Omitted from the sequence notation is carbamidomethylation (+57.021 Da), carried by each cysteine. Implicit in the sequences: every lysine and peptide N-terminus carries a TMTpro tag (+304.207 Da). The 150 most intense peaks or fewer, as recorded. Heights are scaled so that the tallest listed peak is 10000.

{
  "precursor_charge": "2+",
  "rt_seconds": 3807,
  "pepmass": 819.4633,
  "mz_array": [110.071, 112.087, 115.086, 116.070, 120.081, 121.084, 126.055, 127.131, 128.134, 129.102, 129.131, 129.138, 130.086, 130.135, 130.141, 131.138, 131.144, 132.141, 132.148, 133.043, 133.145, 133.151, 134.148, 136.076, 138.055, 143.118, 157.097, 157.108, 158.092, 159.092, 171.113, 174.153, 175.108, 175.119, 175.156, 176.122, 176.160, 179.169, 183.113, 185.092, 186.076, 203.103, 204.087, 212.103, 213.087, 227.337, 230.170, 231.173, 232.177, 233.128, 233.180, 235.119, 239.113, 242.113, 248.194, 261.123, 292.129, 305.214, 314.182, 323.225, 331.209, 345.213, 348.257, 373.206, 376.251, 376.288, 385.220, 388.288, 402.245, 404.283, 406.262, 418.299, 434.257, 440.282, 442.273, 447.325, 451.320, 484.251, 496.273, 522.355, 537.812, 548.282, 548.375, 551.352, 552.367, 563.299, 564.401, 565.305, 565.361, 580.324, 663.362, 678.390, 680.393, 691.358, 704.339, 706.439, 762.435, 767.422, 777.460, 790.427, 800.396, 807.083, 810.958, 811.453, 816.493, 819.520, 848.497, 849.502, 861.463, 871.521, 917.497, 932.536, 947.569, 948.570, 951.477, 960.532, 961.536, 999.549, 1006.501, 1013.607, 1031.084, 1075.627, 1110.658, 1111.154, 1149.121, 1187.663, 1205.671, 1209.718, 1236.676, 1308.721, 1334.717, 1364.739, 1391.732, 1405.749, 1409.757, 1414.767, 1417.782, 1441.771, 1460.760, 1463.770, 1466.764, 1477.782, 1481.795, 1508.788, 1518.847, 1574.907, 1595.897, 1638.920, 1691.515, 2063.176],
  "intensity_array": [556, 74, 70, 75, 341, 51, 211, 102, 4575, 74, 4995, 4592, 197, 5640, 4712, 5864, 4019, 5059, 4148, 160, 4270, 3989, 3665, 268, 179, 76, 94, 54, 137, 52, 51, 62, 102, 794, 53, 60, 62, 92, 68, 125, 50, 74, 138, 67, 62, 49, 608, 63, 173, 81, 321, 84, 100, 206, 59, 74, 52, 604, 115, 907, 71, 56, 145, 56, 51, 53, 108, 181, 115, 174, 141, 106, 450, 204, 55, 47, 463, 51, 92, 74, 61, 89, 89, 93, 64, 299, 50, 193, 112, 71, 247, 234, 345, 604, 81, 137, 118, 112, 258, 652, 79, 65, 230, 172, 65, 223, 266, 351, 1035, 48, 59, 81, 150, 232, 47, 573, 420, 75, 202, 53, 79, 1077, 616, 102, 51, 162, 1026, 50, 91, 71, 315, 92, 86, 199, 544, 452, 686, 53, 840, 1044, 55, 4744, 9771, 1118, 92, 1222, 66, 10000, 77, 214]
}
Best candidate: EEQVAVIYAGVR [99%]
Modifications: only the fixed ones | Molecular formula: C67[13C]7H121N17[15N]2O22 | Calculated monoisotopic mass: 1636.9109 Da | Error: +0.7 ppm | Explained intensity: 59% | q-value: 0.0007 | Observed mass: 1636.912 Da | Cleavage: one end was not made by the enzyme | Order taken from the database: none
Peaks accounted for: 112.087 immonium R-NH3, 127.131 tag reporter, 128.134 tag reporter, 129.131 tag reporter, 129.138 tag reporter, 130.135 tag reporter, 130.141 tag reporter, 131.138 tag reporter, 131.144 tag reporter, 132.141 tag reporter, 132.148 tag reporter, 133.145 tag reporter, 133.151 tag reporter, 134.148 tag reporter, 136.076 immonium Y, 157.108 y1-H2O+, 158.092 y1-NH3+, 175.119 y1+, 176.122 y1+ isotope, 305.214 tag ion, 314.182 y3-NH3+, 331.209 y3+, 385.220 y4-NH3+, 402.245 y4+, 406.262 a1+, 434.257 b1+, 548.282 y5-NH3+, 563.299 b2+, 565.305 y5+, 663.362 a3+, 678.390 y6+, 691.358 b3+, 762.435 a4+, 777.460 y7+, 790.427 b4+, 848.497 y8+, 861.463 b5+, 932.536 a6+, 947.569 y9+, 960.532 b6+, 961.536 b6+ isotope, 1075.627 y10+, 1236.676 b8+, 1364.739 b10+

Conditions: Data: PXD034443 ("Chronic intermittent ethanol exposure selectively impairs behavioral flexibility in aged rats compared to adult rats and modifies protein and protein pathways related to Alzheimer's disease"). The material is from Rattus norvegicus. Protease: trypsin. The mass spectrometer used for acquisition was Q Exactive HF.